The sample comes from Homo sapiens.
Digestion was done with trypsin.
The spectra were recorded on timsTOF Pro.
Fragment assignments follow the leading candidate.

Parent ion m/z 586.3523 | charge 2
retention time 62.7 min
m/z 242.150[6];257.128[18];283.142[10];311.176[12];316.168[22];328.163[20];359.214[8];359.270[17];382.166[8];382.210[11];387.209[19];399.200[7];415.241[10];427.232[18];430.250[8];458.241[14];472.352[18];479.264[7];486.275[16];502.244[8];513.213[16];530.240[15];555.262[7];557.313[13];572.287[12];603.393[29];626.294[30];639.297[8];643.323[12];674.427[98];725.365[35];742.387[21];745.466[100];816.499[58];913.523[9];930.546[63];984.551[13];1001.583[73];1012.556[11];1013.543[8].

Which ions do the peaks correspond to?
359.270,y3
472.352,y4
603.393,y5
674.427,y6
745.466,y7
816.499,y8
930.546,y9
1001.583,y10
242.150,b3
427.232,b5
913.523,y9-NH3
984.551,y10-NH3
316.168,internal-AML
328.163,internal-ANAA
387.209,internal-AAML
415.241,internal-AMLV

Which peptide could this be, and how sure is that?
AVANAAAMLVLK 0.99

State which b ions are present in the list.
b3 and b5.